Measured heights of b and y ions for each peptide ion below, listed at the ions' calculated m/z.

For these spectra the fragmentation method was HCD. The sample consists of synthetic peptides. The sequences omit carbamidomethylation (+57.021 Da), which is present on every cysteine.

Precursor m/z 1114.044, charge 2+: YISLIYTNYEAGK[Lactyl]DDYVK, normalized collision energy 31
147.113 (211)(y1) 246.181 (147)(y2) 277.155 (999)(b2) 364.187 (988)(b3) 409.245 (137)(y3)
477.271 (882)(b4) 524.271 (229)(y4) 590.355 (313)(b5) 630.293 (7)(y10++) 639.298 (292)(y5)
737.838 (7)(y12++) 753.418 (60)(b6) 819.370 (8)(y13++) 839.415 (145)(y6) 854.466 (29)(b7)
896.436 (495)(y7) 967.473 (571)(y8) 975.970 (6)(y16++) 1032.512 (3)(y17++) 1096.516 (400)(y9)
1131.572 (38)(b9) 1259.579 (308)(y10) 1331.652 (2)(b11) 1373.622 (365)(y11) 1388.673 (7)(b12)
1474.670 (692)(y12) 1588.789 (1)(b13) 1637.733 (840)(y13) 1750.817 (171)(y14) 1863.901 (21)(y15)
1950.933 (83)(y16)

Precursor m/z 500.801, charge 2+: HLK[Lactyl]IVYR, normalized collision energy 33
175.119 (224)(y1) 251.150 (436)(b2) 338.182 (74)(y2) 432.271 (17)(y6++) 437.251 (87)(y3)
451.266 (102)(b3) 550.335 (257)(y4) 564.350 (79)(b4) 663.419 (59)(b5) 750.451 (999)(y5)
826.482 (9)(b6) 863.535 (801)(y6)

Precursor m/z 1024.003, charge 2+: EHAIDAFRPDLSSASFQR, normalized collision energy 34
175.119 (588)(y1) 267.109 (417)(b2) 338.146 (686)(b3) 741.378 (999)(y13++) 872.918 (103)(b16++)
895.463 (621)(y8) 940.464 (192)(b8) 959.482 (354)(y17++) 1107.543 (677)(y10) 1152.543 (558)(b10)

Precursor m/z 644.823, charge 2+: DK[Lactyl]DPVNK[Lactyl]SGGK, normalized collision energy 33
147.113 (59)(y1) 204.134 (24)(y2) 261.156 (57)(y3) 316.150 (327)(b2) 348.188 (130)(y4)
429.738 (109)(y8++) 431.177 (324)(b3) 487.251 (18)(y9++) 528.230 (12)(b4) 548.304 (99)(y5)
587.309 (16)(y10++) 627.298 (83)(b5) 662.347 (261)(y6) 858.468 (999)(y8) 973.495 (481)(y9)

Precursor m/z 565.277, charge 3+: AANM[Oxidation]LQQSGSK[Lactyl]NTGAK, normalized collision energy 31
143.081 (301)(b2) 147.113 (999)(y1) 218.150 (86)(y2) 257.124 (170)(b3) 275.171 (110)(y3)
376.219 (254)(y4) 389.209 (175)(y7++) 404.160 (363)(b4) 417.719 (168)(y8++) 461.235 (86)(y9++)
490.262 (302)(y5) 517.244 (312)(b5) 645.302 (146)(b6) 690.378 (140)(y6) 773.361 (55)(b7)
777.410 (332)(y7) 834.432 (648)(y8) 921.464 (477)(y9) 1004.447 (22)(b10) 1049.522 (104)(y10)
1177.581 (51)(y11)

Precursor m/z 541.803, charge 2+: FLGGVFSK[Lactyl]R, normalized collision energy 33
175.119 (238)(y1) 261.160 (139)(b2) 318.181 (46)(b3) 375.203 (45)(b4) 462.267 (57)(y3)
609.336 (226)(y4) 708.404 (30)(y5) 765.425 (107)(y6) 822.447 (999)(y7) 935.531 (89)(y8)

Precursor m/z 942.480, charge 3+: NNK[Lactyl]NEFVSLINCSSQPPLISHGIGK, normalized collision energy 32
147.113 (129)(y1) 204.134 (172)(y2) 215.108 (24)(b3++) 229.093 (87)(b2) 317.218 (61)(y3)
374.240 (123)(y4) 412.753 (21)(y8++) 429.209 (445)(b3) 459.719 (10)(b7++) 461.279 (90)(y9++)
503.235 (43)(b8++) 509.806 (363)(y10++) 511.299 (70)(y5) 543.252 (243)(b4) 598.331 (251)(y6)
711.415 (137)(y7) 797.904 (32)(y15++) 819.363 (60)(b6) 824.499 (15)(y8) 918.432 (78)(b7)
921.552 (294)(y9) 954.504 (23)(y18++) 1018.604 (999)(y10) 1118.548 (21)(b9) 1146.663 (14)(y11)
1158.070 (11)(b20++) 1199.115 (9)(y22++) 1231.632 (28)(b10) 1233.695 (97)(y12) 1320.727 (30)(y13)

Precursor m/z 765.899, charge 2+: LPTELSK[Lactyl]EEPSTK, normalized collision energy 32
147.113 (999)(y1) 211.144 (242)(b2) 248.160 (174)(y2) 312.192 (201)(b3) 335.193 (113)(y3)
432.245 (958)(y4) 441.234 (488)(b4) 489.243 (166)(y8++) 545.785 (95)(y9++) 554.318 (152)(b5)
561.288 (260)(y5) 610.306 (286)(y10++) 641.350 (31)(b6) 642.322 (7)(b11++) 690.330 (102)(y6)
709.357 (859)(y12++) 841.467 (22)(b7) 890.447 (326)(y7) 970.509 (39)(b8) 977.479 (872)(y8)
1090.563 (426)(y9) 1099.552 (71)(b9) 1219.605 (282)(y10) 1320.653 (303)(y11) 1417.706 (101)(y12)

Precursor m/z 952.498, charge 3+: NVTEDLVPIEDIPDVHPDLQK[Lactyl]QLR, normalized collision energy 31
175.119 (40)(y1) 214.119 (275)(b2) 288.203 (23)(y2) 315.166 (98)(b3) 416.262 (50)(y3)
444.209 (29)(b4) 535.304 (17)(y8++) 559.236 (156)(b5) 603.833 (45)(y9++) 616.378 (28)(y4)
653.367 (62)(y10++) 672.320 (200)(b6) 710.881 (20)(y11++) 744.436 (40)(y5) 759.407 (152)(y12++)
771.388 (81)(b7) 815.949 (127)(y13++) 857.520 (100)(y6) 873.463 (118)(y14++) 893.947 (19)(b16++)
937.984 (28)(y15++) 972.547 (22)(y7) 1043.052 (999)(y17++) 1069.600 (353)(y8) 1092.587 (109)(y18++)
1149.129 (13)(y19++) 1206.642 (131)(y20++) 1206.659 (131)(y9) 1271.163 (21)(y21++) 1305.727 (45)(y10)
1321.687 (18)(y22++) 1420.754 (6)(y11) 1517.807 (295)(y12) 1630.891 (16)(y13) 1745.918 (4)(y14)

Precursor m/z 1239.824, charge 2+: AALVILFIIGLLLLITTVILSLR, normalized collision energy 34
143.081 (272)(b2) 175.119 (999)(y1) 256.166 (139)(b3) 375.235 (443)(y3)

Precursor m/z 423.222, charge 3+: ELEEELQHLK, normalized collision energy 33
147.113 (897)(y1) 243.134 (145)(b2) 260.197 (612)(y2) 319.703 (158)(y5++) 384.224 (123)(y6++)
397.256 (999)(y3) 525.314 (492)(y4) 638.398 (533)(y5) 767.441 (338)(y6) 896.484 (129)(y7)

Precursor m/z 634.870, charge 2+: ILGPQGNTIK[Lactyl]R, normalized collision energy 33
175.119 (135)(y1) 227.175 (136)(b2) 284.197 (44)(b3) 375.235 (147)(y2) 444.749 (23)(y7++)
488.319 (113)(y3) 493.275 (710)(y8++) 509.308 (5)(b5) 521.786 (385)(y9++) 578.328 (75)(y10++)
589.367 (182)(y4) 703.410 (193)(y5) 760.431 (900)(y6) 888.490 (339)(y7) 985.543 (225)(y8)
1042.564 (999)(y9) 1155.648 (85)(y10)

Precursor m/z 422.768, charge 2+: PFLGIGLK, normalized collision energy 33
147.113 (576)(y1) 244.166 (129)(y5++) 245.128 (670)(b2) 260.197 (236)(y2) 317.218 (753)(y3)
415.234 (104)(b4) 430.302 (233)(y4) 487.324 (761)(y5) 600.408 (999)(y6) 747.476 (927)(y7)